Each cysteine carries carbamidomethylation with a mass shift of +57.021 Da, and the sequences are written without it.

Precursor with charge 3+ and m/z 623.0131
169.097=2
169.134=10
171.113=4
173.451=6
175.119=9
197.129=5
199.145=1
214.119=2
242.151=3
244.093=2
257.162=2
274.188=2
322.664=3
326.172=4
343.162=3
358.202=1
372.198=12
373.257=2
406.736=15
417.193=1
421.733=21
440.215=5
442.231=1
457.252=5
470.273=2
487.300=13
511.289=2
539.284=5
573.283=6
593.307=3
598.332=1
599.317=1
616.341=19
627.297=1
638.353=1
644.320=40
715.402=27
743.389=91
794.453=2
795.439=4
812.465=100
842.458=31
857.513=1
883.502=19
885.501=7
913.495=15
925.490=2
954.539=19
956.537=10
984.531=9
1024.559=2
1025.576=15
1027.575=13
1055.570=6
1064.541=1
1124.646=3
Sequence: RMEVGAVVAAAPVENVVR, 99%
Precursor mass error: +1.6 ppm; Share of listed intensity explained: 92%; Source protein: Phosphoribosylformylglycinamidine synthase (purL, D5RA32); Residues: 423-440; Measured neutral mass: 1866.017 Da; Residues the ladder does not order: R1-E3, V4-G5, P12-V13
Annotation: int(AP) 169.10 | int(PV-28) 169.13 | int(AV) 171.11 | y1 175.12 | int(PV) 197.13 | int(VV) 199.15 | int(NV) 214.12 | int(VAA) 242.15 | int(EN) 244.09 | y2-17 257.16 | y2 274.19 | b6^2 322.66 | int(PVE) 326.17 | int(VEN) 343.16 | b7^2 372.20 | y3 373.26 | y7^2 406.74 | b3 417.19 | b8^2 421.73 | int(PVEN) 440.22 | int(VENV) 442.23 | b9^2 457.25 | y4-17 470.27 | y4 487.30 | int(PVENV) 539.28 | b5 573.28 | y5-18 598.33 | y5-17 599.32 | y5 616.34 | b6-17 627.30 | int(PVENVV) 638.35 | b6 644.32 | b7 743.39 | y7-18 794.45 | y7-17 795.44 | y7 812.47 | b8 842.46 | y8 883.50 | a9 885.50 | b9 913.50 | y9 954.54 | a10 956.54 | b10 984.53 | y10 1025.58 | a11 1027.58 | b11 1055.57 | y11 1124.65

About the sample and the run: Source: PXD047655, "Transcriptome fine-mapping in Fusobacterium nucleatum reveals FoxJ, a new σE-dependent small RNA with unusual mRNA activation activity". Material from Fusobacterium nucleatum subsp. nucleatum ATCC 23726 was analysed. Experimental condition: strain: ATCC 23726; material: cells; genome: NZ_CP028109.1. Peptides were produced with trypsin as the protease. Instrument: Orbitrap Fusion; fragmentation: HCD.